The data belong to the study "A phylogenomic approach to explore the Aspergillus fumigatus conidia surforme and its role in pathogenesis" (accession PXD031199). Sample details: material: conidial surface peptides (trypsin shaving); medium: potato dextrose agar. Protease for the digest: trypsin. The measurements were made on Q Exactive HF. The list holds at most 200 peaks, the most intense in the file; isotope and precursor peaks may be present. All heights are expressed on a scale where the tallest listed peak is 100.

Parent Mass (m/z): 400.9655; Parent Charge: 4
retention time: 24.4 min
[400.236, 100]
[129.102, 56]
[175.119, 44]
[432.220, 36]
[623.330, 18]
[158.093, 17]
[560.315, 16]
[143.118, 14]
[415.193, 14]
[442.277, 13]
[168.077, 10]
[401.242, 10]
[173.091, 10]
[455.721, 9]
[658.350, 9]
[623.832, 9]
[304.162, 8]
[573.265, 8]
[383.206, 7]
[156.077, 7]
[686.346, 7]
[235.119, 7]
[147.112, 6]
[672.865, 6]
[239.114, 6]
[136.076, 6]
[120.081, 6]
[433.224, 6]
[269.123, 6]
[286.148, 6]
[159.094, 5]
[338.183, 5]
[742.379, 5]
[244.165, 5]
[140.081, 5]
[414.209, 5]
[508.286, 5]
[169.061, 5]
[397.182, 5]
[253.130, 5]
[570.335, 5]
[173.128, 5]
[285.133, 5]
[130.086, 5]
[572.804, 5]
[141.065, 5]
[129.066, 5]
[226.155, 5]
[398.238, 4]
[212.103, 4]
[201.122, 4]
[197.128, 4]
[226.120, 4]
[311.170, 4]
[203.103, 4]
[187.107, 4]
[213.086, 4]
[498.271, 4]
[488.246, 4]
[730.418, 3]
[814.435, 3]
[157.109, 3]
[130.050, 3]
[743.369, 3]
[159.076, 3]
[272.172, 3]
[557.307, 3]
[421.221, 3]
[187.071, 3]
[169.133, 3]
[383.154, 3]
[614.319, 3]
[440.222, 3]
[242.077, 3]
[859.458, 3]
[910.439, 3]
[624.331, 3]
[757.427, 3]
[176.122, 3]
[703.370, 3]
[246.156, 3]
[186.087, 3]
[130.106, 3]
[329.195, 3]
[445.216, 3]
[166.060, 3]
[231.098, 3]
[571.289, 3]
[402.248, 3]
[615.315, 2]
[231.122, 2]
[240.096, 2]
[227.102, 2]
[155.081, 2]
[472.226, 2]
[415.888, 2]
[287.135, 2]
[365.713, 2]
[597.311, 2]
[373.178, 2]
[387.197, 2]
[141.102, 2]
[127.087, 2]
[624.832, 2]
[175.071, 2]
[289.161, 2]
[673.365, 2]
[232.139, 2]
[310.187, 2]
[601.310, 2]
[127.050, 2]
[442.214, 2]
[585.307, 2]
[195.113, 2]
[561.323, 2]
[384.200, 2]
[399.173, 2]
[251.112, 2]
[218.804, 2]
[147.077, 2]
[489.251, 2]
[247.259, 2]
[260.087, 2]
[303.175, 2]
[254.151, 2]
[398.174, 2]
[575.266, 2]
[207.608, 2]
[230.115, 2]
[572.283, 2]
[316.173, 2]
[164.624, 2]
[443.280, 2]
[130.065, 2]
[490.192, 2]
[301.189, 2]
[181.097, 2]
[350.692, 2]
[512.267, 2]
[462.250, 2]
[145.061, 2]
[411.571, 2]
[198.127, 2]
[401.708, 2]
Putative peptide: QGAVTEREGLKQER (confidence 0.99)
Modified residues: none | Mass error: +0.0 ppm | Backbone bonds with an ion: 11 of 13 | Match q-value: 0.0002 | Measured neutral mass: 1599.833 Da
Fragment assignments: GA internal 129.07, y1-H2O 157.11, a2 158.09, EG-CO internal 159.08, a2 M+1 159.09, b2-H2O 168.08, b2-NH3 169.06, VT-CO internal 173.13, y1 175.12, y1 M+1 176.12, b2 186.09, EG internal 187.07, VT internal 201.12, TE-CO internal 203.10, y3-H2O²⁺ 207.61, TE-H2O internal 213.09, TE internal 231.10, b3-H2O 239.11, b3-NH3 240.10, y2-H2O 286.15, y2-NH3 287.14, y2 304.16, b4-H2O 338.18, y6²⁺ 365.71, TER internal 387.20, y3-H2O 414.21, y3-NH3 415.19, y10³⁺ 415.89, y3 432.22, y3 M+1 433.22, b9-H2O²⁺ 455.72, y8²⁺ 508.29, b10-H2O²⁺ 512.27, y4 560.32, y4 M+1 561.32, y9²⁺ 572.80, y10-H2O²⁺ 614.32, y10²⁺ 623.33, y10²⁺ M+1 623.83, y10²⁺ M+2 624.33, y10²⁺ M+3 624.83, y11²⁺ 672.87, y11²⁺ M+1 673.37, y6 730.42, b7 742.38, y7 859.46, b9-H2O 910.44